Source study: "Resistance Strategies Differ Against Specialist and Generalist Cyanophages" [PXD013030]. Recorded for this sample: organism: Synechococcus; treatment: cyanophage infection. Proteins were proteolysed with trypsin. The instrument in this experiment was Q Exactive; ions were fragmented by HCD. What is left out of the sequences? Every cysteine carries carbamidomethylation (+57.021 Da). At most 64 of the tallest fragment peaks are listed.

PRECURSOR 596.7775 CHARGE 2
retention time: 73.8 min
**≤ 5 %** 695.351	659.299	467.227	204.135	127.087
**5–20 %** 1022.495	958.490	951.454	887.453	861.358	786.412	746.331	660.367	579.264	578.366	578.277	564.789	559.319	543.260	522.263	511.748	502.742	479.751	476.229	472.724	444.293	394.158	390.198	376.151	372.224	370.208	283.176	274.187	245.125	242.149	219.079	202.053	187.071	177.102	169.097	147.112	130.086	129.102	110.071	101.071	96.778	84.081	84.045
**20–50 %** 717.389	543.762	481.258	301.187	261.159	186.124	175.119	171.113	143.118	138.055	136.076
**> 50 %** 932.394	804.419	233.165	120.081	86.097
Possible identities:
  FLADSDGDAPGK	very strong
PTMs: none
Monoisotopic mass: 1191.5408 Da
Error: -0.3 ppm
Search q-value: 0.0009
Neutral mass: 1191.540 Da
Peak assignments: 84.081 is imm(K-NH3); 86.097 is imm(L/I); 120.081 is imm(F); 129.102 is y1-H2O; 130.086 is y1-NH3; 147.112 is y1; 186.124 is y2-H2O; 204.135 is y2; 233.165 is a2; 261.159 is b2; 283.176 is y3-H2O; 301.187 is y3; 372.224 is y4; 659.299 is y7; 746.331 is y8; 861.358 is y9; 932.394 is y10
Probably co-isolated: AVAM[Oxidation]SGTDGLVR, charge 2, m/z 596.80; its peaks: 171.113 is b2; 175.119 is y1; 242.149 is b3; 274.187 is y2; 444.293 is y4; 559.319 is y5; 660.367 is y6; 717.389 is y7; 804.419 is y8; 951.454 is y9; 1022.495 is y10